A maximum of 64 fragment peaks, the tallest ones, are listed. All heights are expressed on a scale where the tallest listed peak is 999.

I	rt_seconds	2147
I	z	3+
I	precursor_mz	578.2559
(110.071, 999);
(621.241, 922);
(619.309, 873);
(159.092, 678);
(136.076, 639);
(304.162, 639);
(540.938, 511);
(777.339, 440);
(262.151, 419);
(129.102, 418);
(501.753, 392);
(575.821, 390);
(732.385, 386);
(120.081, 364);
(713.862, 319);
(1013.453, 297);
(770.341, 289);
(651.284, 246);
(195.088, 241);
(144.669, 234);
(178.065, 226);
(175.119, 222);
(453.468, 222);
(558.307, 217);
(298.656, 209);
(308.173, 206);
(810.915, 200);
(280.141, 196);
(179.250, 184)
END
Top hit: AAHFDVEWGVEDDSR (confidence 99%)
Modified residues: none | Theoretical neutral mass: 1731.7489 Da | Error: -1.7 ppm | Bonds covered: 7 of 14 | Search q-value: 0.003 | Protein match: Chromodomain-helicase-DNA-binding protein 2 (CHD2, O14647) | Observed mass: 1731.746 Da | Order not shown by the fragments: A1-H3, F4-E7, E11-D13
Peak identities: 110.071 (Imm-H), 621.241 (y5), 159.092 (Imm-W), 777.339 (y7), 262.151 (y2), 120.081 (Imm-F), 1013.453 (b9), 770.341 (b7), 175.119 (y1), 280.141 (b3)

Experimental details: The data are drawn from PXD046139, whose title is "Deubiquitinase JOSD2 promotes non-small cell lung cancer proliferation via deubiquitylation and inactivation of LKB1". The sample originates from Homo sapiens. The sample: material: cell lysate affinity pull-down. The digestion used trypsin. Fragment spectra were generated by HCD and measured on Q Exactive Plus.